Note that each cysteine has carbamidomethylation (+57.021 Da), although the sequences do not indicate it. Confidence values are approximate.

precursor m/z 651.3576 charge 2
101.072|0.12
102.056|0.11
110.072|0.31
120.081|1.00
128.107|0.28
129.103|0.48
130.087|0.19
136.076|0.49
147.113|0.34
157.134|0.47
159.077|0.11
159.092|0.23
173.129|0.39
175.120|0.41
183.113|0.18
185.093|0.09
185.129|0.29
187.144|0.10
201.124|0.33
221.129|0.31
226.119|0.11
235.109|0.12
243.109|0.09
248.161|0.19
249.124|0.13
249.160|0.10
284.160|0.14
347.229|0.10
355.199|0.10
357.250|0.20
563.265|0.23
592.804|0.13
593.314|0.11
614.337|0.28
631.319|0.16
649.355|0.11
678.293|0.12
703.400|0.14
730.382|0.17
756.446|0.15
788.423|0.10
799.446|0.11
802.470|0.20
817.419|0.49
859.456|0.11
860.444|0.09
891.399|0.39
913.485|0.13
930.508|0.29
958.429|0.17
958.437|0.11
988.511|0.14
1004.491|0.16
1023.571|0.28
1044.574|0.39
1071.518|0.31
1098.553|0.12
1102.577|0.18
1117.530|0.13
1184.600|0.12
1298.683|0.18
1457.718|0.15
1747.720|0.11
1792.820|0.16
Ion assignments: Imm-Q = 101.072, Imm-E = 102.056, y1-H2O = 129.103, y1-NH3 = 130.087, y1 = 147.113, y2 = 248.161, y3 = 347.229, y6 = 703.400, y7 = 802.470, y10 = 1044.574
Best hit: SGLGGQVQEVVTK (fairly confident)
Modified residues: none; Formula: C55H96N16O20; Monoisotopic mass: 1300.6987 Da; Cleavages seen: 6 of 12; Protein: Uncharacterized protein (Tb08.11J15.460, Q57YM6); Organism: Trypanosoma brucei; Neutral mass: 1300.701 Da; Residues the ladder does not order: S1-L3, G4-Q6, Q8-V10

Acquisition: The sample analysed here came from Trypanosoma brucei. Sample conditions: material: cells; time: bloodstream form. Enzymatic digestion was performed using trypsin. The mass spectrometer was Q Exactive. Processing: isotope clusters collapsed and converted to charge 1; other peaks left as measured.